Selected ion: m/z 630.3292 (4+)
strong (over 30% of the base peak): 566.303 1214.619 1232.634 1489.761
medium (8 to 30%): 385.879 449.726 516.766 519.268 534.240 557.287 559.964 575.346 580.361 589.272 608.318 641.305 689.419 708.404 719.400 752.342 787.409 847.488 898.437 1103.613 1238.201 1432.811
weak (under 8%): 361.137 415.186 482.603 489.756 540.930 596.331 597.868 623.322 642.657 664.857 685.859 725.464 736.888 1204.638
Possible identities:
* AVRVPGHEEGVTISGLEPDHKYK	0.90
Modifications: none
Chemical formula: C111H176N32O35
Monoisotopic mass: 2517.2976 Da
Intensity explained: 60%
Backbone bonds with an ion: 6 of 22
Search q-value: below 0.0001
Source protein: Tenascin-X (TNXB, P22105)
Residues: 2030-2052
Species: Homo sapiens
Order not fixed by the main ion series: A1-G6, H7-G10, I13-G15, L16-E17, P18-K23
Peak identities: 787.409 -> y6, 580.361 -> b6, 516.766 -> b10^2+, 566.303 -> b11^2+, 1232.634 -> b12, 1489.761 -> b15, 898.437 -> y7-H2O, 449.726 -> y7-H2O^2+, 685.859 -> y12-NH3^2+, 557.287 -> b11-H2O^2+, 1214.619 -> b12-H2O, 608.318 -> b12-NH3^2+, 664.857 -> b13-NH3^2+, 736.888 -> b15-NH3^2+, 1204.638 -> a12, 415.186 -> int(EEGV), 641.305 -> int(PDHKY)

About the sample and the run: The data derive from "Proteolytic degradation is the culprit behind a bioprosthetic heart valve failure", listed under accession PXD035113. Material from Homo sapiens was analysed. Protease for the digest: trypsin. Acquisition instrument: maXis.